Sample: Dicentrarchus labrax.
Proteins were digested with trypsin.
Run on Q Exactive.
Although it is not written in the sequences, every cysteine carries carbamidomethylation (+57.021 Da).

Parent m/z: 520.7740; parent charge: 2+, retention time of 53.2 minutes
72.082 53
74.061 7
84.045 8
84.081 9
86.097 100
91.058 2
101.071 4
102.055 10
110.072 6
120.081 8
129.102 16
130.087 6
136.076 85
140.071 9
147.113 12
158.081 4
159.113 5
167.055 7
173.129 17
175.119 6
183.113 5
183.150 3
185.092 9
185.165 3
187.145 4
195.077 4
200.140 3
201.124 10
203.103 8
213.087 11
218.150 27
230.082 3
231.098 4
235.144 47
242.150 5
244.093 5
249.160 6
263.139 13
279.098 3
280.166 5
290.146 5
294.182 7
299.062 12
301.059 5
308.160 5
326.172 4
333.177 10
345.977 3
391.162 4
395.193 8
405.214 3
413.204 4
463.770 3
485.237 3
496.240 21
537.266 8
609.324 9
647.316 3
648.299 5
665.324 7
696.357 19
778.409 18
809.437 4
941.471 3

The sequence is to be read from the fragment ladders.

From precursor m/z 520.7740 and charge 2+, the neutral mass comes to 1039.533 Da.

y series, reading in from the C-terminus, initial value water plus a proton (19.018):
y1 147.113: +128.095 = K
y2 294.182: +147.069 = F
y4 537.266: +243.084 = tentatively D + Q, or E + N, or G + W, order unknown
y5 665.324: +128.058 = Q
y6 778.409: +113.085 = L/I
y7 941.471: +163.062 = Y
MH+ - last y ion: 99.07 = V

The steps fix VYLQ[243.084]FK, where a mass stands for residues that they leave open. Read L as L or I.

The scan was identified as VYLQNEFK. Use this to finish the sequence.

243.084 = NE (calculated 243.086)
Total: 1039.534 Da calculated, 1039.533 Da from the precursor.

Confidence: firm, 99%
Peak labels:
  72.082 imm(V)
  84.045 imm(E-H2O)
  84.081 imm(K-NH3)
  86.097 imm(L/I)
  101.071 imm(Q)
  102.055 imm(E)
  120.081 imm(F)
  129.102 y1-H2O
  130.087 y1-NH3
  136.076 imm(Y)
  147.113 y1
  235.144 a2
  242.150 int LQ
  244.093 int NE
  263.139 b2
  294.182 y2
  391.162 int NEF
  405.214 y3-H2O
  485.237 int LQNE
  537.266 y4
  647.316 y5-H2O
  648.299 y5-NH3
  665.324 y5
  778.409 y6
  941.471 y7